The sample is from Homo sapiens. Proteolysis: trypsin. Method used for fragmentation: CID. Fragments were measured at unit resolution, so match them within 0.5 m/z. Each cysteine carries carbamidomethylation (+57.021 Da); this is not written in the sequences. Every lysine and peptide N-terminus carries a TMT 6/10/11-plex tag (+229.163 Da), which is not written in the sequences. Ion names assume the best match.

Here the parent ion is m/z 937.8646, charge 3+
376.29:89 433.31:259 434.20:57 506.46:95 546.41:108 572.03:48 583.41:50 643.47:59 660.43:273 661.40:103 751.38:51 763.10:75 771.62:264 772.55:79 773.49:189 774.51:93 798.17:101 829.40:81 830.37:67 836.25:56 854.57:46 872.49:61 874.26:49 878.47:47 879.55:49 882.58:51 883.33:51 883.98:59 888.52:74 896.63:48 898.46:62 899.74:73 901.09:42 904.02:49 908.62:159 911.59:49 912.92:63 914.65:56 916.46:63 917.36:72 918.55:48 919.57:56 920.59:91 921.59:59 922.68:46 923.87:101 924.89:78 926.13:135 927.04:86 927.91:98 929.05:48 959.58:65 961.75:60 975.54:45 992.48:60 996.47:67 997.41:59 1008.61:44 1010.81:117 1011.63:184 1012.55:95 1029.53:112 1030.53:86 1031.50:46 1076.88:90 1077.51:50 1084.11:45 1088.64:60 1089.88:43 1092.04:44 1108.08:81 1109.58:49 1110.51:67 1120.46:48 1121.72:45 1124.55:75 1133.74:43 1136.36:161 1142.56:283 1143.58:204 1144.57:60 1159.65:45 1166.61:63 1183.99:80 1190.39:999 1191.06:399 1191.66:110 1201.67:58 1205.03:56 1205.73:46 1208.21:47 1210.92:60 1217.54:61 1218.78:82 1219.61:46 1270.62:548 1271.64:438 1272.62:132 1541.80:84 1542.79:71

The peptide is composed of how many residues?
Length: 21 residues.

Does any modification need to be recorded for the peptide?
None.

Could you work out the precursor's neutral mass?
Take the m/z, subtract 1.00728, multiply what remains by 3, and you get 2810.572 Da.

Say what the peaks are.
  376.29 y1
  433.31 y2
  546.41 y3
  660.43 y4
  773.49 y5
  872.49 y6
  959.58 y7
  1088.64 y8
  1541.80 y12
  771.62 y12^2
  829.40 b5
  916.46 b6
  1029.53 b7
  1142.56 b8
  1270.62 b9
  798.17 b12^2
  1076.88 b17^2
  1190.39 b19^2
  1218.78 b20^2
  854.57 y6-H2O
  898.46 b6-H2O
  434.20 y2 iso1
  661.40 y4 iso1
  774.51 y5 iso1
  1030.53 b7 iso1
  1143.58 b8 iso1
  1271.64 b9 iso1
  1542.79 y12 iso1

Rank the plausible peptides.
EVEEISLLQPQVEESVLNLGK
Match confidence: very strong, 99%
Other candidates: none

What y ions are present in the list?
y1, y2, y3, y4, y5, y6, y7, y8 and y12.

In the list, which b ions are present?
b5, b6, b7, b8, b9, b12, b17, b19 and b20.

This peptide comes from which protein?
Nucleolar protein 56 (NOP56, O00567), residues 21 to 41.